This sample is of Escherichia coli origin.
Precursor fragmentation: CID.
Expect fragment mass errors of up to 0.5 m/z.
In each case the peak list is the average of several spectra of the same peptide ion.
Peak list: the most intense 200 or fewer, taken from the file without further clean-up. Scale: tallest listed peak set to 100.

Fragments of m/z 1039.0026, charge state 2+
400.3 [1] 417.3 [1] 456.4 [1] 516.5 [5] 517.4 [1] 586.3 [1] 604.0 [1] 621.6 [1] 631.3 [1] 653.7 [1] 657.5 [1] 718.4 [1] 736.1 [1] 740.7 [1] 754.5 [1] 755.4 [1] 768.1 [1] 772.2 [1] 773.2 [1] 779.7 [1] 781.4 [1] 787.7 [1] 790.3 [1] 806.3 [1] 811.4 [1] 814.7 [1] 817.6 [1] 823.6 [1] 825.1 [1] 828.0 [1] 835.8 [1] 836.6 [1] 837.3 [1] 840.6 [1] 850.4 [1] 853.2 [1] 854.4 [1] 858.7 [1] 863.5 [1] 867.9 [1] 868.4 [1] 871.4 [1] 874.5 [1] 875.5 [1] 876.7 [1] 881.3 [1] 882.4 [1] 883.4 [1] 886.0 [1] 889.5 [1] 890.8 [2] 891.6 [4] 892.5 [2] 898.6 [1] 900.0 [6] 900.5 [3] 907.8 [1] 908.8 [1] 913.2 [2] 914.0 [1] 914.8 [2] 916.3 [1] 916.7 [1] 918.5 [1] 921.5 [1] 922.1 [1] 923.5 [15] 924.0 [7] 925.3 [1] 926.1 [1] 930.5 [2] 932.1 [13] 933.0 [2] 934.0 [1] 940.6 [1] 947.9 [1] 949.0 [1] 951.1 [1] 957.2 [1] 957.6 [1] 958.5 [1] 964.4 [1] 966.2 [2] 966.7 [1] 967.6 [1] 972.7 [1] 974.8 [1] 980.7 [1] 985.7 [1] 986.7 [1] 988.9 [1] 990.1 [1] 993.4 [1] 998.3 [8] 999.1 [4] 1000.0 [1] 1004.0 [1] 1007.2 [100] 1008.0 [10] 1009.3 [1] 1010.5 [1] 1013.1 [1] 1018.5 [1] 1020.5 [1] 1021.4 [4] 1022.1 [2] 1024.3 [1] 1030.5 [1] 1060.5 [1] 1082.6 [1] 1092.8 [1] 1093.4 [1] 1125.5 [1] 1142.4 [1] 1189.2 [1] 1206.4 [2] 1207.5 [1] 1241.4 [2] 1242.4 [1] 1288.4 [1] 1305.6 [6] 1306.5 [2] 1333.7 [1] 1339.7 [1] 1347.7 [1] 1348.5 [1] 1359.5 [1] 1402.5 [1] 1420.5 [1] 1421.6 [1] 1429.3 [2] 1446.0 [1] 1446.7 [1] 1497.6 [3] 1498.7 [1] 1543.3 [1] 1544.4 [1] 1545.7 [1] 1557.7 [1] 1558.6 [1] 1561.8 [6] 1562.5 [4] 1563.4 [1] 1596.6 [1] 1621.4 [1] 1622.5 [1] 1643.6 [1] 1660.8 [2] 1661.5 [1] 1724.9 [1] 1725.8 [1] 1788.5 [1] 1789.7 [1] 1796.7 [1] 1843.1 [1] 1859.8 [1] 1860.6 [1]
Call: VDQLSNDVNAM(ox)RSDVQAAK
Assignment confidence: 0.99
Modifications: oxidation on M11
Elemental formula: C83H141N27O33S
Monoisotopic mass: 2075.9906 Da
Matched intensity: 13%
Source protein: Major outer membrane lipoprotein Lpp (lpp, P69776)
Position in protein: 41-59
Organism: Escherichia coli
Ion assignments:
y17++	932.1
b14	1561.8
y12	1305.6
y5	516.5
y9	1021.4
b18++	966.2
y12 iso1	1306.5
b15	1660.8
y5 iso1	517.4